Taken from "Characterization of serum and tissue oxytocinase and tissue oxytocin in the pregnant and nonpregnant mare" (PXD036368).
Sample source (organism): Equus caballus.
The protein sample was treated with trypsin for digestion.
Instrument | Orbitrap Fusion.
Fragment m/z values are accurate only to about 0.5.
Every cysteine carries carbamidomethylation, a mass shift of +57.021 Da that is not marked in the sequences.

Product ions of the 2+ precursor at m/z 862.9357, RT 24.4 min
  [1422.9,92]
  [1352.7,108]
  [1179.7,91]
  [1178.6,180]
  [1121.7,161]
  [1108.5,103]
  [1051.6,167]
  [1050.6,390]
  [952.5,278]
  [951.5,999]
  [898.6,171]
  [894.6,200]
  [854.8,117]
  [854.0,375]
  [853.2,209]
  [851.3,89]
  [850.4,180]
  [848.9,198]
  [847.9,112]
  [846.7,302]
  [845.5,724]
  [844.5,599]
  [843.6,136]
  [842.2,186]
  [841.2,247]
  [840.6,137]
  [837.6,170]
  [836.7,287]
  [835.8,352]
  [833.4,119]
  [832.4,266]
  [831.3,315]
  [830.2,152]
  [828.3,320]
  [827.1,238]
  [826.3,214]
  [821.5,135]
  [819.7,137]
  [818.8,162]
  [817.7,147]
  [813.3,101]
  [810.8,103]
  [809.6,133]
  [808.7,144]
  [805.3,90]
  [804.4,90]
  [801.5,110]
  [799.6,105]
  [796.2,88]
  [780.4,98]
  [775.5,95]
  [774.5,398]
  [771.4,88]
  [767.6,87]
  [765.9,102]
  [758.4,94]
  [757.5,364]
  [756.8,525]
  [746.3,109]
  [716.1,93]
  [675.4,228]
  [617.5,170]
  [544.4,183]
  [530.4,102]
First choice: VICSSGAVGNYSGGLGVK
Est. probability: 0.99
PTMs: only the fixed ones
Molecular formula: C73H121N21O25S
Calculated monoisotopic mass: 1723.8563 Da
Precursor error: +0.3 ppm
Share of listed intensity explained: 35%
Bonds covered: 9 of 17
From protein: Methylated-DNA--protein-cysteine methyltransferase (MGMT, A0A9L0RPL9)
Precursor neutral mass: 1723.857 Da
Residues the ladder does not order: V1-I2, S4-G6, G13-K18
Ion assignments:
530.4	y6
617.5	y7
675.4	b7
756.8	y16^2
774.5	b8
775.5	b8+i
780.4	y8
854.0	parent-H2O^2
894.6	y9
951.5	y10
952.5	y10+i
1050.6	y11
1051.6	y11+i
1108.5	b11
1121.7	y12
1178.6	y13 or b12-NH3
1352.7	y15